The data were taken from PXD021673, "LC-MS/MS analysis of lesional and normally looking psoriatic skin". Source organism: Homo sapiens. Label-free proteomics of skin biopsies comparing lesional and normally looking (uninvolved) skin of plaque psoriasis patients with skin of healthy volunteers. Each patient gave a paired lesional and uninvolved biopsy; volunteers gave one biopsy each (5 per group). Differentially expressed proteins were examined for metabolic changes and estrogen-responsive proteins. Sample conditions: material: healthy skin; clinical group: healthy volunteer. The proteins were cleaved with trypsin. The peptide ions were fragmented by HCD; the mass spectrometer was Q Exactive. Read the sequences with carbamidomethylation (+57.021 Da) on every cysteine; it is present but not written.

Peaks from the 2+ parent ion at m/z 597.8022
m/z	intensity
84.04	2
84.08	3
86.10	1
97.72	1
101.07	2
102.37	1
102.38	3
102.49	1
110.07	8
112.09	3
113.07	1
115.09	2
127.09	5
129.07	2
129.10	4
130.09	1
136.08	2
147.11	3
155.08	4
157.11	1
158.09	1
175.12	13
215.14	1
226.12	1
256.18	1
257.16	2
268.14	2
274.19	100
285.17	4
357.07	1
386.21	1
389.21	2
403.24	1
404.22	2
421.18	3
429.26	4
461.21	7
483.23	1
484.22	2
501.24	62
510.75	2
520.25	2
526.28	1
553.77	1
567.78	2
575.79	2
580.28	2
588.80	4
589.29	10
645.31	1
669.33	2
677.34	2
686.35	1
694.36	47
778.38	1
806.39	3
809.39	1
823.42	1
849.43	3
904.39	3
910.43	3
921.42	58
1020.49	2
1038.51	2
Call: AGRTDPAHDVR [99%]
Calculated monoisotopic mass: 1193.5901 Da | Mass error: -0.2 ppm | Matched intensity: 86% | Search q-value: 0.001 | Source protein: Collagen alpha-1(VI) chain (COL6A1, P12109) | Protein positions: 862-872 | Precursor neutral mass: 1193.590 Da | Peptide ends: one end was not made by the enzyme | Order not fixed by the main ion series: A1-G2, P6-A7
What each peak is:
175.12 → y1
274.19 → y2
389.21 → y3
526.28 → y4
694.36 → y6
809.39 → y7
910.43 → y8
129.07 → b2
285.17 → b3
386.21 → b4
501.24 → b5
669.33 → b7
806.39 → b8
921.42 → b9
461.21 → b9^2+
1020.49 → b10
510.75 → b10^2+
157.11 → y1-H2O
158.09 → y1-NH3
256.18 → y2-H2O
257.16 → y2-NH3
677.34 → y6-NH3
553.77 → y10-NH3^2+
268.14 → b3-NH3
483.23 → b5-H2O
484.22 → b5-NH3
580.28 → b6-H2O
904.39 → b9-NH3
101.07 → a2
588.80 → parent-H2O^2+
589.29 → parent-NH3^2+
421.18 → internal DPAH
520.25 → internal PAHDV
110.07 → H immonium
112.09 → R-NH3 immonium